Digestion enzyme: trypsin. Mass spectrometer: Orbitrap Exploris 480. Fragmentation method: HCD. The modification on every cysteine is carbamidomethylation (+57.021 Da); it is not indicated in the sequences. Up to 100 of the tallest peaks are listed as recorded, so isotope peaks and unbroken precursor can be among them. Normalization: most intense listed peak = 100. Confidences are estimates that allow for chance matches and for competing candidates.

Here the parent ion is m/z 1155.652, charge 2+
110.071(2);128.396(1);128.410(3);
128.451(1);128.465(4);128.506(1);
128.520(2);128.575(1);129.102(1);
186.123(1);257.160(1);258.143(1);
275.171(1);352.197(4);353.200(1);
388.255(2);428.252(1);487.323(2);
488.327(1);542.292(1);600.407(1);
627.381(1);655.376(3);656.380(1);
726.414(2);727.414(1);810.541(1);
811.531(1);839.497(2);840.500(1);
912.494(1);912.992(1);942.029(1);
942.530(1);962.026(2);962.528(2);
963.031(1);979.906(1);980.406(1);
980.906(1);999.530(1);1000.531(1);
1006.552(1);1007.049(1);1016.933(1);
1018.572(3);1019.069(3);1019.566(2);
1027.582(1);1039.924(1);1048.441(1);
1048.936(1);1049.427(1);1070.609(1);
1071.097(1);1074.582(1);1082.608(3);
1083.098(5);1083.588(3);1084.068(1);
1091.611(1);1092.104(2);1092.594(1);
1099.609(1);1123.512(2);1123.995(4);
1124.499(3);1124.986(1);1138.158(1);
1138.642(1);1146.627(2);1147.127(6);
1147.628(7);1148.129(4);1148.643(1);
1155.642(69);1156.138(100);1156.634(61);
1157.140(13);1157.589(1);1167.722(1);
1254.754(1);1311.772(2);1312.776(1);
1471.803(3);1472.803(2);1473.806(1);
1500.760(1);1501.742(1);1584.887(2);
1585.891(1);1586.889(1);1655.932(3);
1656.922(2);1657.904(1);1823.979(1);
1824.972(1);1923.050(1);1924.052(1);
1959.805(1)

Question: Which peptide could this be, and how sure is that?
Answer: LGKENIALCGSSNRPIIVLQK
Confidence: 0.99
Also possible: n/a

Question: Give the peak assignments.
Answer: [(1147.628, "precursor-NH3^2+ M+1"), (1147.127, "precursor-NH3^2+"), (1148.129, "precursor-NH3^2+ M+2"), (1019.069, "b19^2+ M+1"), (1082.608, "b20^2+"), (655.376, "b6"), (1018.572, "b19^2+"), (1471.803, "y13"), (1655.932, "y15"), (388.255, "y3"), (962.528, "b18^2+ M+1"), (1656.922, "y15 M+1"), (962.026, "b18^2+"), (839.497, "b8"), (726.414, "b7"), (1472.803, "y13 M+1"), (487.323, "y4"), (1311.772, "y12"), (1019.566, "b19^2+ M+2"), (1584.887, "y14"), (129.102, "y1-H2O"), (1585.891, "y14 M+1"), (542.292, "b5"), (275.171, "y2"), (1312.776, "y12 M+1"), (963.031, "b18^2+ M+2"), (999.530, "b9"), (942.530, "y17^2+ M+1"), (912.494, "b17^2+"), (656.380, "b6 M+1"), (810.541, "y7"), (912.992, "b17^2+ M+1"), (942.029, "y17^2+"), (840.500, "b8 M+1"), (428.252, "b4"), (1007.049, "y18^2+ M+1"), (258.143, "y2-NH3"), (600.407, "y5"), (1006.552, "y18^2+"), (627.381, "a6"), (727.414, "b7 M+1"), (1924.052, "b18 M+1"), (1473.806, "y13 M+2"), (1070.609, "y19^2+"), (1823.979, "b17"), (1824.972, "b17 M+1"), (1500.760, "b14"), (1923.050, "b18"), (1000.531, "b9 M+1"), (1167.722, "y10"), (257.160, "y2-H2O"), (186.123, "internal GK"), (1586.889, "y14 M+2"), (1254.754, "y11"), (488.327, "y4 M+1")]